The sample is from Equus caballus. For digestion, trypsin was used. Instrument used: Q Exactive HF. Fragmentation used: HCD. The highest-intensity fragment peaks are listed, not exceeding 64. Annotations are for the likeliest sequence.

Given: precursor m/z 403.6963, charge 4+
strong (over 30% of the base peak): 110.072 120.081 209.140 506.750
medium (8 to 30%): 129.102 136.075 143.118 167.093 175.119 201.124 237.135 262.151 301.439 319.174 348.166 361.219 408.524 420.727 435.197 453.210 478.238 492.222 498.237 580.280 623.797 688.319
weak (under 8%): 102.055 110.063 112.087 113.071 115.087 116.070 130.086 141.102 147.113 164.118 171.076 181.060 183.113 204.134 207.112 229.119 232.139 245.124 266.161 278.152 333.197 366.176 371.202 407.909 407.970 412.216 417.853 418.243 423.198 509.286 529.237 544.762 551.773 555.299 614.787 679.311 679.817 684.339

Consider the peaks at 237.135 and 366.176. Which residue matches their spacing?
Gap 129.041: glutamate (E), residue mass 129.043.

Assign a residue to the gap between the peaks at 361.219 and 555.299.
The gap is 194.080, which matches histidine (H) with carbamidomethylation, residue mass 194.080.

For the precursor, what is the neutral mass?
Neutral mass = 4 × (m/z − 1.00728) = 1610.756 Da.

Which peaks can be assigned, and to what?
Imm-E = 102.055, Imm-H = 110.072, Imm-R-NH3 = 112.087, Imm-F = 120.081, y1 = 175.119, VE-CO internal = 201.124, a2 = 209.140, VE internal = 229.119, b2 = 237.135, y2-NH3 = 245.124, y2 = 262.151, y4²⁺ = 278.152, b3-H2O = 348.166, y3 = 361.219, b3 = 366.176, y6-NH3²⁺ = 412.216, b10³⁺ = 417.853, y6²⁺ = 420.727, EH(+57.02)V internal = 423.198, b4-H2O = 435.197, b4 = 453.210, y7²⁺ = 478.238, y8-NH3²⁺ = 498.237, y8²⁺ = 506.750, b9²⁺ = 529.237, y4 = 555.299, y9²⁺ = 580.280, y10-H2O²⁺ = 614.787, y10²⁺ = 623.797, y11-H2O²⁺ = 679.311, y11-NH3²⁺ = 679.817, y5 = 684.339, y11²⁺ = 688.319

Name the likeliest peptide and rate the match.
{"HVESFGDREH(+57.02)VSR": 0.90}

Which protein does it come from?
LDL receptor related protein associated protein 1 (LRPAP1, F7C9H8), residues 312 to 324.

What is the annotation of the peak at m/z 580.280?
Identity of m/z 580.280: y9²⁺ - the last 9 residues (FGDREHVSR), charge 2+.

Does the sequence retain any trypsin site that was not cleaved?
1 missed, following R8.